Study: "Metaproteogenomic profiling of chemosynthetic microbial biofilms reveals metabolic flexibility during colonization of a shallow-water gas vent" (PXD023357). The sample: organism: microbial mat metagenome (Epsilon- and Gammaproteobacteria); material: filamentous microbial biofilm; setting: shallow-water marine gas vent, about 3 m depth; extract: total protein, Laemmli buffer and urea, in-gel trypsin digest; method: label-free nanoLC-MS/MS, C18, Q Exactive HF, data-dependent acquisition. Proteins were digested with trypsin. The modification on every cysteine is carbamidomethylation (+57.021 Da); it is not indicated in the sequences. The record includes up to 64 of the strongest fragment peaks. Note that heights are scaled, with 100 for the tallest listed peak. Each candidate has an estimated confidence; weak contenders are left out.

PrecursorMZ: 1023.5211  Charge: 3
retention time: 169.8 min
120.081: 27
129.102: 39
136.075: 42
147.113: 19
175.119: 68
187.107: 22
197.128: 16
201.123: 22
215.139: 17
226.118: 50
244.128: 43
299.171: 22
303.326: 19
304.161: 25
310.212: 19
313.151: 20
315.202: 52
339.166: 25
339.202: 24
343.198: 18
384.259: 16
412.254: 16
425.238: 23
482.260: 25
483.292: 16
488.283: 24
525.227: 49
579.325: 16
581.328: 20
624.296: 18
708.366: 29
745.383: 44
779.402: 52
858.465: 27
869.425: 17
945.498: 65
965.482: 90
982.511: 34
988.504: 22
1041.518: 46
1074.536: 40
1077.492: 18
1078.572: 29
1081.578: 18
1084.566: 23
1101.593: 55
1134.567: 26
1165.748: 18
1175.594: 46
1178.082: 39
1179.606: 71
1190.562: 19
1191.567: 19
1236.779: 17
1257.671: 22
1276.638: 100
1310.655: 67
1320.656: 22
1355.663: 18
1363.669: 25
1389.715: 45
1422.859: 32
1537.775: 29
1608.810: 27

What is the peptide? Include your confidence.
VSGVSGNLSSVGSDTLANLMTLWAEEFKR (confidence 99%)

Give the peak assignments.
Imm-F (120.081); y1 (175.119); b2 (187.107); b3-H2O (226.118); b3 (244.128); LAN internal (299.171); a4 (315.202); b4 (343.198); LANL internal (412.254); y4 (579.325); y5 (708.366); y6 (779.402); y7 (965.482); y18++ (1041.518); y8 (1078.572); y20++ (1134.567); y21++ (1178.082); y9 (1179.606); y10 (1310.655); y25++ (1363.669); y12 (1537.775); y13 (1608.810)

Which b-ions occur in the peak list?
b2, b3 and b4.

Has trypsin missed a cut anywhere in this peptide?
1 found, after K28.

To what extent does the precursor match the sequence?
theoretical_mz=1023.5168; error=+4.2 ppm.